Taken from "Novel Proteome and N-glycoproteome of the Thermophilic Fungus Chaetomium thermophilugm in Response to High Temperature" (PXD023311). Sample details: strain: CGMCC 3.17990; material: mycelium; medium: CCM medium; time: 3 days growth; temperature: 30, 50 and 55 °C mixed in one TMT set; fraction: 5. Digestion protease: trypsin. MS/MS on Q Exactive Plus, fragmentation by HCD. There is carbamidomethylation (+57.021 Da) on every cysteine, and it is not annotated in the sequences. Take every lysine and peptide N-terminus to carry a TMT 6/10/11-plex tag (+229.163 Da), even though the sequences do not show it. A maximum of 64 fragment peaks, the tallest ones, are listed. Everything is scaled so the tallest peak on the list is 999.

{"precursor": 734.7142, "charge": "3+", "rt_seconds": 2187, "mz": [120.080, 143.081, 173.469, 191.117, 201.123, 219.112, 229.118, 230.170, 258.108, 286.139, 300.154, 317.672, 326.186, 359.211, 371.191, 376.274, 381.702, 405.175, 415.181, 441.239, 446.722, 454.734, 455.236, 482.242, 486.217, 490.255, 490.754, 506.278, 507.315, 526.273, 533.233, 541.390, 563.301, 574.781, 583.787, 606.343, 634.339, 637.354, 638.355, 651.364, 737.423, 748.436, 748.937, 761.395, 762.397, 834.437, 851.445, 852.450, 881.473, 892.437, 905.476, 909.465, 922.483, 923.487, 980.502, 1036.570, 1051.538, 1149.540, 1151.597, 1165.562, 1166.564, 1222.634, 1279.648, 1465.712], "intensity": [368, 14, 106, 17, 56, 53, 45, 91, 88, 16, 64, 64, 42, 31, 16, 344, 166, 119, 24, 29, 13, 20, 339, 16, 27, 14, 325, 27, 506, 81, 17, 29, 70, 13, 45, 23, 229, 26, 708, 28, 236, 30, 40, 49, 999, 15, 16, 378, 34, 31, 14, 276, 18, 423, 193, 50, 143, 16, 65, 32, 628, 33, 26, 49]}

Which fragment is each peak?
imm. F = 120.080 | int AA = 143.081 | int FA-CO = 191.117 | int DI-CO = 201.123 | int FA = 219.112 | int DI = 229.118 | cleaved tag = 230.170 | int AAD = 258.108 | int ADV = 286.139 | int ADI = 300.154 | b1+ = 359.211 | int AADI = 371.191 | y1+ = 376.274 | int FAAD = 405.175 | int DIAD = 415.181 | b2+ = 506.278 | y2+ = 507.315 | b3+ = 563.301 | a4+ = 606.343 | b4+ = 634.339 | y3+ = 638.355 | y4+ = 737.423 | b5+ = 762.397 | y5-H2O+ = 834.437 | y5+ = 852.450 | a6+ = 881.473 | b6-NH3+ = 892.437 | y6-H2O+ = 905.476 | b6+ = 909.465 | y6+ = 923.487 | b7+ = 980.502 | y7+ = 1036.570 | b8+ = 1051.538 | b9-NH3+ = 1149.540 | y8+ = 1151.597 | b9+ = 1166.564 | y9+ = 1222.634 | b10+ = 1279.648 | b12+ = 1465.712

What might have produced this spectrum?
EFGAQFAADIADVMMK, 0.99

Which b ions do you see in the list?
b1, b2, b3, b4, b5, b6, b7, b8, b9, b10 and b12.

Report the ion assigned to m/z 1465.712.
The m/z 1465.712 peak is b12+, meaning the first 12 residues (EFGAQFAADIAD), charge 1+.

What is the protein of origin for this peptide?
Gylcosyl hydrolase 115 C-terminal domain-containing protein (CTHT_0018210, G0S2R7, Chaetomium thermophilum), residues 541 to 556.